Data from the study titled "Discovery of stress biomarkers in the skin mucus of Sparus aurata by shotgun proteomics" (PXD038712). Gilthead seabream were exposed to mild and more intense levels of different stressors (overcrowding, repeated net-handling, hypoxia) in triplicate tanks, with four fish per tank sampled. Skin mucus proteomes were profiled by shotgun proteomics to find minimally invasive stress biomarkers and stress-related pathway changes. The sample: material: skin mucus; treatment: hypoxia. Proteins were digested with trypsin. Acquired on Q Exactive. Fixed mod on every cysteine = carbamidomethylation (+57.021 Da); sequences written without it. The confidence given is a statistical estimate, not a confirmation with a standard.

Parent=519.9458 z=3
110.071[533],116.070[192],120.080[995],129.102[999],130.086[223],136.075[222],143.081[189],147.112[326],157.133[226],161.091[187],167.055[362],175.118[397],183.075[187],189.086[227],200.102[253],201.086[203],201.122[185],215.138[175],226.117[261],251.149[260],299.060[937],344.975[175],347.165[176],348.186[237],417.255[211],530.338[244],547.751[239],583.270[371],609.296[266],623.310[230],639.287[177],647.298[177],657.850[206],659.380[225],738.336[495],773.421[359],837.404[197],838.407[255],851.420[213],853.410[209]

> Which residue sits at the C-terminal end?
K = lysine.

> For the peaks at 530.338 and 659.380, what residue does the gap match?
With a residue mass of 129.043, glutamate (E) matches the gap of 129.042.

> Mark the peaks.
y1 +K	147.112
y3 +NR	417.255
y4 +I	530.338
y5 +E	659.380
y6 +N	773.421
y11²⁺	657.850
y1-H2O	129.102
y1-NH3	130.086
b2-H2O	226.117

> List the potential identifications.
DKAEVELNEINRK
Confidence in the match: 0.99
Not ruled out: none close